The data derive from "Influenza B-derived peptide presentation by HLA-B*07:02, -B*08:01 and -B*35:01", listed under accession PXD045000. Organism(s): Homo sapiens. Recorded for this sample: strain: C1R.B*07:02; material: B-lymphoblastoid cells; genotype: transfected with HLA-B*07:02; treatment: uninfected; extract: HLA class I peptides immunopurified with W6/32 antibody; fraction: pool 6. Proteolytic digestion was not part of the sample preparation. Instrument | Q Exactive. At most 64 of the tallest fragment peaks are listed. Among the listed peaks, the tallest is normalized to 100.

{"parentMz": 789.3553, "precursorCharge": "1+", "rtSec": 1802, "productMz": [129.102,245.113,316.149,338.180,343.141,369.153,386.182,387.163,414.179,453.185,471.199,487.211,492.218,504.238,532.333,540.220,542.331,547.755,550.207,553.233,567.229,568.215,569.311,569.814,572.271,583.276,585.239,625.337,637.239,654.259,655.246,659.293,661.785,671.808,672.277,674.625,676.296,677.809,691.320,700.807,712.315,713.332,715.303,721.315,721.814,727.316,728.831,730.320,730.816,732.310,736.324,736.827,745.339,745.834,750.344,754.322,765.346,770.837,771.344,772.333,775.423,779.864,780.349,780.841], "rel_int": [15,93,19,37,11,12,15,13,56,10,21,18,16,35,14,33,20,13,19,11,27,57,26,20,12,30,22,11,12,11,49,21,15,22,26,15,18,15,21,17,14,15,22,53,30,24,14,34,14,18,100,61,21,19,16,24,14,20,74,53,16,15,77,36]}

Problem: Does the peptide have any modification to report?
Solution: None to report.

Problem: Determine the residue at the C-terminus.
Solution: Valine, symbol V.

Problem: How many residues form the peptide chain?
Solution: The peptide is 9 residues long.

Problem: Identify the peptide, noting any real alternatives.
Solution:
* GPMGAGNSV	99%

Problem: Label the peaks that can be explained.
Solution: 771.344: precursor-18; 568.215: b7-17; 414.179: b5; 772.333: precursor-17; 655.246: b8-17; 504.238: y6; 567.229: b7-18; 672.277: b8; 715.303: y8-17; 585.239: b7; 471.199: b6; 487.211: y6-17; 386.182: a5; 654.259: b8-18; 343.141: b4; 453.185: b6-18

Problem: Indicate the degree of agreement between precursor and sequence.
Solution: The deviation from the calculated m/z of 789.3560 is -0.8 ppm.

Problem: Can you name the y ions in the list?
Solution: y6.